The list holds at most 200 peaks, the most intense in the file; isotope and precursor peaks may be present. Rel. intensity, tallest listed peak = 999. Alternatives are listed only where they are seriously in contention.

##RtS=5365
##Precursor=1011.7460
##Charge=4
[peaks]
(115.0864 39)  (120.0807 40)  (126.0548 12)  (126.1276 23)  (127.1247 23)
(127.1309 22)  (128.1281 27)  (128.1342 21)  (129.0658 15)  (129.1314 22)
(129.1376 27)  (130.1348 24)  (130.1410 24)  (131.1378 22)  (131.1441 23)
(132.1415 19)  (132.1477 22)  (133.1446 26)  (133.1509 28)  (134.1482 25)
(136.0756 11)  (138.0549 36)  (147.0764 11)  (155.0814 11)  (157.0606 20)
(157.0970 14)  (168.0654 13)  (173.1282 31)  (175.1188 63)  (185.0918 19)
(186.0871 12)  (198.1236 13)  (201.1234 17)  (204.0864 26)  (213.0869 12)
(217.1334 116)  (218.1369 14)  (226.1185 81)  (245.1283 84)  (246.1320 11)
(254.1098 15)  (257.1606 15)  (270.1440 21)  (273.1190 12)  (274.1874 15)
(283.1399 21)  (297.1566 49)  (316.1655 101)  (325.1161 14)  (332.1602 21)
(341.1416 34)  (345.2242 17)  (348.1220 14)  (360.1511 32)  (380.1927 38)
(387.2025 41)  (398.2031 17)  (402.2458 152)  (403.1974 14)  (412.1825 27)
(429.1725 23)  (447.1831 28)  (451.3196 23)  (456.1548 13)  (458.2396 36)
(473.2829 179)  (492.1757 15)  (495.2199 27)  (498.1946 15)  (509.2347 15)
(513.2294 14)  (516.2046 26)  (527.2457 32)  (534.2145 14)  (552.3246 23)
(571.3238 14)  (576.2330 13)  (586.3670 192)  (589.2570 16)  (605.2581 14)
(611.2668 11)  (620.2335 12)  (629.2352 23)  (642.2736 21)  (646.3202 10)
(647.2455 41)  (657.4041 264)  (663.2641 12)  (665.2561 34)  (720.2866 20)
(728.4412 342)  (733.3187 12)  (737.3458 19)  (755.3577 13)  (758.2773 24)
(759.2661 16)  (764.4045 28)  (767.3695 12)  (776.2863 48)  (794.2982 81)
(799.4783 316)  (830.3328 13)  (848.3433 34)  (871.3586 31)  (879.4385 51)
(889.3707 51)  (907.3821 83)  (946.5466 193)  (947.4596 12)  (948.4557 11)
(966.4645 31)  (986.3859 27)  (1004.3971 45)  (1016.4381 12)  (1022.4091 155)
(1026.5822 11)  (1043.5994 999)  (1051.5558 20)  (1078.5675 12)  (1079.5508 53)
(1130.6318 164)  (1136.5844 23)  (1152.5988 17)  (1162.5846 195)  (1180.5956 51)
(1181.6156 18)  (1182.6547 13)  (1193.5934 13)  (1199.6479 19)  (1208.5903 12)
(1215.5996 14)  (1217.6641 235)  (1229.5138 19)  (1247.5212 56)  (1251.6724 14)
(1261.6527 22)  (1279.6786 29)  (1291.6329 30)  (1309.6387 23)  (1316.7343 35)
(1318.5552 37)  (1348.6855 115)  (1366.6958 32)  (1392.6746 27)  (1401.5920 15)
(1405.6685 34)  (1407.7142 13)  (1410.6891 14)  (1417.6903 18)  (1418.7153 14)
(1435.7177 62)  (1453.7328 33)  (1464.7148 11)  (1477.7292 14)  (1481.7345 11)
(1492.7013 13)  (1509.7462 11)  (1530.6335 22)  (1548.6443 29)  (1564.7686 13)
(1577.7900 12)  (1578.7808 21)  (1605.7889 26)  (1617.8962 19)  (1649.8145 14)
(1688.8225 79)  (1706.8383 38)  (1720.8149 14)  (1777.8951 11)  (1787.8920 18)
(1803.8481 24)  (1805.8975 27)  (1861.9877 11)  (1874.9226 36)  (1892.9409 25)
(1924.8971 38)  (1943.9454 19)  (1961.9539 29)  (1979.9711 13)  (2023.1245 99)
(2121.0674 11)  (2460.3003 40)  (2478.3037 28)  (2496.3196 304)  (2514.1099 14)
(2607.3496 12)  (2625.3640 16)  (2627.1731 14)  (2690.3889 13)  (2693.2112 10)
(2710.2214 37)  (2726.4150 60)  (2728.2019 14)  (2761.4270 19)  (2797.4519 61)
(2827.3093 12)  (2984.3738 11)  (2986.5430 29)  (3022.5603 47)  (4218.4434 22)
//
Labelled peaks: 175.1188 = y1 +R, 274.1874 = y2 +V, 345.2242 = y3 +A, 402.2458 = y4 +G, 473.2829 = y5 +A, 586.3670 = y6 +I, 657.4041 = y7 +A, 728.4412 = y8 +A, 799.4783 = y9 +A, 946.5466 = y10 +F, 1043.5994 = y11 +P, 1130.6318 = y12 +S, 1217.6641 = y13 +S, 1316.7343 = y14 +V, 1617.8962 = y17 +SLT, 2496.3196 = y25, 2625.3640 = y26 +E, 2726.4150 = y27 +T, 2797.4519 = y28 +A, 3022.5603 = y30 +PQ, 360.1511 = b4, 447.1831 = b5 +S, 534.2145 = b6 +S, 665.2561 = b7 +M, 794.2982 = b8 +E, 907.3821 = b9 +I, 1022.4091 = b10 +D, 1247.5212 = b12 +PQ, 1318.5552 = b13 +A, 1548.6443 = b15 +TE, 2514.1099 = b24, 2627.1731 = b25 +L, 2827.3093 = b27 +TV, 257.1606 = y2-NH3, 1026.5822 = y11-NH3, 1199.6479 = y13-H2O, 2478.3037 = y25-H2O, 2607.3496 = y26-H2O, 157.0606 = b2-H2O, 429.1725 = b5-H2O, 516.2046 = b6-H2O, 647.2455 = b7-H2O, 776.2863 = b8-H2O, 889.3707 = b9-H2O, 1004.3971 = b10-H2O, 1229.5138 = b12-H2O, 1401.5920 = b14-H2O, 1530.6335 = b15-H2O, 2710.2214 = b26-H2O, 147.0764 = a2, 129.0658 = int. AG, 155.0814 = int. PG, 157.0970 = int. SP-CO, 173.1282 = int. SL-CO, 185.0918 = int. SP, 186.0871 = int. QG, 198.1236 = int. PQ-CO, 201.1234 = int. SL, 213.0869 = int. DP, 217.1334 = int. PF-CO, 226.1185 = int. PQ, 245.1283 = int. PF, 273.1190 = int. SQG, 283.1399 = int. PGQ, 297.1566 = int. PQA, 316.1655 = int. PFA, 332.1602 = int. SPF, 348.1220 = int. SME, 387.2025 = int. PFAA, 398.2031 = int. PQAT, 403.1974 = int. SPFA, 412.1825 = int. DPQA, 458.2396 = int. PFAAA, 527.2457 = int. PQATE, 552.3246 = int. PGQLR, 571.3238 = int. PFAAAI, 120.0807 = Imm-F, 126.1276 = reporter, 127.1247 = reporter, 127.1309 = reporter, 128.1281 = reporter, 128.1342 = reporter, 129.1314 = reporter, 129.1376 = reporter, 130.1348 = reporter, 130.1410 = reporter, 131.1378 = reporter, 131.1441 = reporter, 132.1415 = reporter, 132.1477 = reporter, 133.1446 = reporter, 133.1509 = reporter, 134.1482 = reporter, 218.1369 = int. PF-CO 13C, 246.1320 = int. PF 13C
Possible sequences:
1. SSQGSSMEIDPQATEPGQLRPDDSLTVSSPFAAAIAGAVR - high
Formula: C170H275N49O63S; Error: +0.2 ppm; Explained intensity: 70%; Cleavages seen: 28 of 39; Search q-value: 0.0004; Neutral mass: 4042.955 Da; Order not shown by the fragments: S1-G4, P11-Q12, P16-D23

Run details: The specimen is from Rattus norvegicus. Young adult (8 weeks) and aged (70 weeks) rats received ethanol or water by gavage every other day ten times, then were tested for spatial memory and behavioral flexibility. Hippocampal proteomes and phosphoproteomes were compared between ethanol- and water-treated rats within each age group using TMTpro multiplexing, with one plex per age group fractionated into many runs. Recorded for this sample: material: hippocampus; time: young adult (8 weeks old at start); tmt mix: ethanol gavage and water gavage rats; fraction: 18. Digestion protease: trypsin. MS instrument: Q Exactive HF.